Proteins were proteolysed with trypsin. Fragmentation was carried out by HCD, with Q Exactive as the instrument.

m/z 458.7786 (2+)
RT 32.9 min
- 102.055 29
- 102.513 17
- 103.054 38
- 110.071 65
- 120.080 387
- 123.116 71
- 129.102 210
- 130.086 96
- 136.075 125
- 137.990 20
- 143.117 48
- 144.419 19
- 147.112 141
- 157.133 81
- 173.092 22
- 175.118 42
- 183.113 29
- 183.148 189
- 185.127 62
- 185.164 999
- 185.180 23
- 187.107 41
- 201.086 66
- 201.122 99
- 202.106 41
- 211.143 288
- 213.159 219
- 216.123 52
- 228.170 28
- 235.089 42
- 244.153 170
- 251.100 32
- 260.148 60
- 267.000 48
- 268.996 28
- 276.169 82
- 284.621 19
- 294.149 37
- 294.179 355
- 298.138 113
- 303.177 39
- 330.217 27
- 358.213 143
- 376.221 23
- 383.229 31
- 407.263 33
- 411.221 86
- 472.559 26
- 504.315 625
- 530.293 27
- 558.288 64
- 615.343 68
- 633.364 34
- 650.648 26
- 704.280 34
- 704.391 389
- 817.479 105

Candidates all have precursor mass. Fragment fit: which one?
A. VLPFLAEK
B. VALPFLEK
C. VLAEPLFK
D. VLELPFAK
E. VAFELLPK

Best fit: C

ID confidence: confident
Peak identities:
- 185.164: a2
- 504.315: y4
- 704.391: y6
- 120.080: imm. F
- 294.179: y2
- 211.143: int. PL
- 213.159: b2
- 129.102: y1-H2O
- 183.148: int. PL-CO
- 358.213: int. PLF
- 147.112: y1
- 298.138: int. AEP
- 817.479: y7
- 130.086: y1-NH3
- 411.221: int. LAEP
- 276.169: y2-H2O
- 157.133: int. LA-CO
- 615.343: y5-H2O
- 201.086: int. AE
- 185.127: int. LA
- 633.364: y5
- 407.263: y3
- 102.055: imm. E
- 173.092: int. AE-CO